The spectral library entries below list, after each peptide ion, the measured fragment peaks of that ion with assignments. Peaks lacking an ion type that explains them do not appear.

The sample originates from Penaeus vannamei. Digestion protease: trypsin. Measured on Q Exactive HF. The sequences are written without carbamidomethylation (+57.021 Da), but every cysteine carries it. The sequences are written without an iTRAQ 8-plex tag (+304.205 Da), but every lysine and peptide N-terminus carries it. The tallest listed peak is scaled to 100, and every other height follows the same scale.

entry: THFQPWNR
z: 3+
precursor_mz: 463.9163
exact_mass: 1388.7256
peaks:
110.072 100 (imm(H))
112.087 8 (imm(R-NH3))
159.090 7 (imm(W))
175.119 45 (y1)
263.157 8 (b2-H2O 2+)
272.163 21 (b2 2+)
406.257 18 (b1)
543.317 17 (b2)
572.294 40 (y4)
683.326 8 (y5-NH3)
700.351 7 (y5)
847.423 9 (y6)
Conf.: very strong

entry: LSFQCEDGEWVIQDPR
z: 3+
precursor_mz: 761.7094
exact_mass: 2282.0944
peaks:
101.071 5 (imm(Q))
102.055 8 (imm(E))
133.043 4 (imm(C(cam)))
159.091 40 (imm(W))
175.119 21 (y1)
187.070 4 (int(GE))
255.144 5 (y2-NH3)
272.171 100 (y2)
290.080 4 (int(CE))
418.293 30 (b1)
487.315 6 (b2-H2O)
505.326 9 (b2)
515.258 8 (y4)
628.341 14 (y5)
634.383 4 (b3-H2O)
652.397 7 (b3)
727.410 12 (y6)
780.455 9 (b4)
913.491 8 (y7)
940.485 4 (b5)
1184.566 3 (b7)
1370.609 8 (b9)
Conf.: very strong

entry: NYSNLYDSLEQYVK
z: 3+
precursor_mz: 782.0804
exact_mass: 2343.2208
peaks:
101.071 6 (imm(Q))
102.055 10 (imm(E))
136.076 65 (imm(Y))
173.129 9 (int(SL-CO))
201.124 7 (int(SL))
240.097 9 (int(EQ-H2O))
243.133 8 (int(LE))
258.109 7 (int(EQ))
279.097 7 (int(YD))
305.209 16 (cleaved tag)
348.119 10 (int(YDS-H2O))
366.129 6 (int(YDS))
419.251 18 (b1)
451.315 100 (y1)
550.384 53 (y2)
582.316 13 (b2)
669.354 9 (b3)
713.449 24 (y3)
824.484 10 (y4-NH3)
841.508 10 (y4)
868.479 7 (a5)
896.475 54 (b5)
970.549 11 (y5)
1059.539 15 (b6)
1174.564 16 (b7)
1243.589 19 (b8-H2O)
1261.597 14 (b8)
Conf.: very strong